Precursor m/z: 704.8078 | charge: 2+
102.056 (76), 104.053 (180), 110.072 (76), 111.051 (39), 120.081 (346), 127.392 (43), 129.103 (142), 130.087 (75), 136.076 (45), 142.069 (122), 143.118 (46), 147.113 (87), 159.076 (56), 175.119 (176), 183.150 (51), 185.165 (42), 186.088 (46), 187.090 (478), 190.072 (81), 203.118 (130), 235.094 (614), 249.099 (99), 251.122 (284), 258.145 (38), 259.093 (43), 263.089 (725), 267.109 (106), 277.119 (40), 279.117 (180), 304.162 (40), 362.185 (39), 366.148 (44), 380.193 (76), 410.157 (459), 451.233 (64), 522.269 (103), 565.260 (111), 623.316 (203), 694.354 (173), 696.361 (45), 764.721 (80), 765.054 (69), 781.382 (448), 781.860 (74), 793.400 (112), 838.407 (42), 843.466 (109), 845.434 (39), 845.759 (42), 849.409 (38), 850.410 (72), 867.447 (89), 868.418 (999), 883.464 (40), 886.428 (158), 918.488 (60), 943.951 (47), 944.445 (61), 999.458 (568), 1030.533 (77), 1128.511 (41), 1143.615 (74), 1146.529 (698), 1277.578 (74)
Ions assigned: y1 (175.119) | y2 (304.162) | y3 (451.233) | y4 (522.269) | y5 (623.316) | y6 (694.354) | y7 (781.382) | y8 (868.418) | y9 (999.458) | y10 (1146.529) | y11 (1277.578) | b2 (263.089) | b3 (410.157) | y8-H2O (850.410) | y10-H2O (1128.511) | y10-NH3²⁺ (565.260) | a2 (235.094) | SA internal (159.076) | MF-CO internal (251.122) | FQ[+0.9840] internal (277.119) | MF internal (279.117) | FMS internal (366.148) | M immonium (104.053) | F immonium (120.081)
Peptide call: MMFMSSATAFQ[+0.9840]R
Assignment confidence: 99%
Modified residues: deamidation on Q11
Molecular formula: C60H93N15O18S3
Theoretical neutral mass: 1407.5985 Da
Error: +1.8 ppm
Share of listed intensity explained: 67%
Order not fixed by the main ion series: none

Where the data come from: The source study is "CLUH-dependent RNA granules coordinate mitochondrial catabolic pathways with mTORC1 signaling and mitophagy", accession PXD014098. Sampled organism(s): Mus musculus. Sample conditions: material: primary hepatocytes; genotype: liver-specific Cluh knockout. Cleaved with trypsin. Setup: Q Exactive, HCD.